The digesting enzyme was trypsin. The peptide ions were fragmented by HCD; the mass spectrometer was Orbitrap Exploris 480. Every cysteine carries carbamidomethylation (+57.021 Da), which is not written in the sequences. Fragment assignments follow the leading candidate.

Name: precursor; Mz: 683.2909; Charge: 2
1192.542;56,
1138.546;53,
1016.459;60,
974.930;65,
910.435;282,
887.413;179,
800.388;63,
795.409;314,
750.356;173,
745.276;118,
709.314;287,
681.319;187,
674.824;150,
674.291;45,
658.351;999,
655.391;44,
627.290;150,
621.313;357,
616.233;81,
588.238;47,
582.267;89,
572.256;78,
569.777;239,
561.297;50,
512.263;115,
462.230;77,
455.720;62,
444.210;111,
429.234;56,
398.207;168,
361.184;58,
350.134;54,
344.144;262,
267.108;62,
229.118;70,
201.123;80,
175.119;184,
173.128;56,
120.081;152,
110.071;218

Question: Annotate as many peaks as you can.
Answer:
175.119,y1
621.313,y4
750.356,y5
887.413,y6
444.210,y6²⁺
1016.459,y7
582.267,y8²⁺
350.134,b3
616.233,b5
745.276,b6
588.238,a5
674.291,prec-H2O²⁺
110.071,H immonium
120.081,F immonium

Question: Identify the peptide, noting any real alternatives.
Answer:
- SDFEHEPYWR | strong

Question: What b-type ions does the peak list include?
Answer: b3, b5 and b6.

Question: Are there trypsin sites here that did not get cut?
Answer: There are none.

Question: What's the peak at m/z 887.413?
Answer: m/z 887.413 = y6; the last 6 residues (HEPYWR), charge 1+.